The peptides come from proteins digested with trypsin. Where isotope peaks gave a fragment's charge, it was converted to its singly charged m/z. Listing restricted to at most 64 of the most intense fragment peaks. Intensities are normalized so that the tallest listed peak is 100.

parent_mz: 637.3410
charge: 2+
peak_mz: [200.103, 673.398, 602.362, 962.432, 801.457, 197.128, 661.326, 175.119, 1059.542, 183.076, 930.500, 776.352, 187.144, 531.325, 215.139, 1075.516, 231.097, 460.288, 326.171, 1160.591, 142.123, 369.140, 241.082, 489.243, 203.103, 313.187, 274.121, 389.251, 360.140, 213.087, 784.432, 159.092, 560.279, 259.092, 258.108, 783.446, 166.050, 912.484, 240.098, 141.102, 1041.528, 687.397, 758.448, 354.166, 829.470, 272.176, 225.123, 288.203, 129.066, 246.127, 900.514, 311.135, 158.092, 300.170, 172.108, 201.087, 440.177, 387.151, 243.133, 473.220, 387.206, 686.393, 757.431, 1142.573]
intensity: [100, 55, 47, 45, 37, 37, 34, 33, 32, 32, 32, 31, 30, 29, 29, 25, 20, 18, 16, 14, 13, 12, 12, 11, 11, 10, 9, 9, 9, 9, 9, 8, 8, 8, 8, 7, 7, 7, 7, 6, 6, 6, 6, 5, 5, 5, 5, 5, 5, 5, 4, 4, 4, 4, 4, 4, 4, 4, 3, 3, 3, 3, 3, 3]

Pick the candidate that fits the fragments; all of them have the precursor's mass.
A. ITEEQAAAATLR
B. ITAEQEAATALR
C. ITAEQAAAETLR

A - ITEEQAAAATLR. b and y ion matches: 13 for A, 8 for B and 6 for C.

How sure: 99%
Ions assigned:
| m/z | ion |
|---|---|
| 158.092 | y1-NH3 |
| 172.108 | internal QA-CO |
| 175.119 | y1 |
| 187.144 | a2 |
| 197.128 | b2-H2O |
| 200.103 | internal QA |
| 203.103 | internal TE-CO |
| 213.087 | internal TE-H2O |
| 215.139 | b2 |
| 231.097 | internal TE |
| 240.098 | internal EQ-H2O |
| 241.082 | internal EE-H2O |
| 258.108 | internal EQ |
| 259.092 | internal EE |
| 288.203 | y2 |
| 326.171 | b3-H2O |
| 360.140 | internal TEE |
| 369.140 | internal EEQ-H2O |
| 387.151 | internal EEQ |
| 389.251 | y3 |
| 460.288 | y4 |
| 473.220 | b4 |
| 531.325 | y5 |
| 602.362 | y6 |
| 673.398 | y7 |
| 783.446 | y8-H2O |
| 784.432 | y8-NH3 |
| 801.457 | y8 |
| 912.484 | y9-H2O |
| 930.500 | y9 |
| 1041.528 | y10-H2O |
| 1059.542 | y10 |
| 1142.573 | y11-H2O |
| 1160.591 | y11 |